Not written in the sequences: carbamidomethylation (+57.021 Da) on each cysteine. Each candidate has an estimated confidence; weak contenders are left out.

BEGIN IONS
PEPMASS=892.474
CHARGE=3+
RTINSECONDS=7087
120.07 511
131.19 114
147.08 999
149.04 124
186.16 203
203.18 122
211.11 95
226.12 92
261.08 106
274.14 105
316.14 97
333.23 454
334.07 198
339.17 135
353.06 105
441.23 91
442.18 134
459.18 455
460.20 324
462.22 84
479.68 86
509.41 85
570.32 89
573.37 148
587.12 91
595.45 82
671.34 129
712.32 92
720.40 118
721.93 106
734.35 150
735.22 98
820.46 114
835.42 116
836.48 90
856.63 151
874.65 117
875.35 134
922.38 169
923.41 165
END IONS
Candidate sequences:
#1 NAFPLGAPALVTSQATTLSTFQPTNK, very likely
Calculated mass: 2674.3966 Da
Matched intensity: 54%
Source protein: Ankyrin repeat and KH domain containing 1 (Ankhd1, E9PUR0)
Neutral mass: 2674.400 Da
Explained peaks: {"120.07": "immonium F", "131.19": "y2++", "147.08": "y1", "186.16": "b2", "261.08": "y2", "316.14": "b3-NH3", "333.23": "b3", "441.23": "y4-H2O", "442.18": "y4-NH3", "459.18": "y4", "671.34": "b7", "734.35": "y6", "835.42": "y7", "922.38": "y8"}

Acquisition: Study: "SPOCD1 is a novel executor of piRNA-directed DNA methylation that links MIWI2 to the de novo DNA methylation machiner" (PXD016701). The sample was prepared from Mus musculus. Sample details: material: foetal testis; time: embryonic day 16.5; genotype: wild type; treatment: benzonase; extract: anti-HA immunoprecipitation. Enzymatic digestion was performed using trypsin. Recorded with HCD fragmentation (instrument: Orbitrap Fusion Lumos). MS2 resolution: low (0.5 m/z tolerance).